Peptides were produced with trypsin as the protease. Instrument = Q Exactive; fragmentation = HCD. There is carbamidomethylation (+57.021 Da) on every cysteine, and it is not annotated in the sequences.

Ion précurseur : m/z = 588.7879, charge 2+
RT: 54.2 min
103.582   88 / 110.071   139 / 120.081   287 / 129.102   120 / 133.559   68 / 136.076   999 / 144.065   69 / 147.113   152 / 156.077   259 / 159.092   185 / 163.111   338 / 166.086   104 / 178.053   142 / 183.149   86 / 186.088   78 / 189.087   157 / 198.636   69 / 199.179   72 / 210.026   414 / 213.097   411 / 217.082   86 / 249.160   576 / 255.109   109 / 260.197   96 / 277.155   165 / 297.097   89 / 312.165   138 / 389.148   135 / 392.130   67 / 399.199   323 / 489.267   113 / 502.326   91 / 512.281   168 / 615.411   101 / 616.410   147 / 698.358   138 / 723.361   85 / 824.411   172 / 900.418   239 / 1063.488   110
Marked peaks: 156.077 (y1 +H); 213.097 (y2 +G); 312.165 (y3 +V); 399.199 (y4 +S); 512.281 (y5 +L); 698.358 (y6 +W); 900.418 (y8 +SD); 1063.488 (y9 +Y); 277.155 (b2 +LY); 249.160 (a2); 110.071 (immonium H); 136.076 (immonium Y); 159.092 (immonium W)
Peptide: LYSDWLSVGH (99%)
Monoisotopic mass: 1175.5611 Da; Share of listed intensity explained: 52%; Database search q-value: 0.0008; Observed mass: 1175.561 Da; Peptide ends: one end was not made by the enzyme; Stretches of unproven order: S3-D4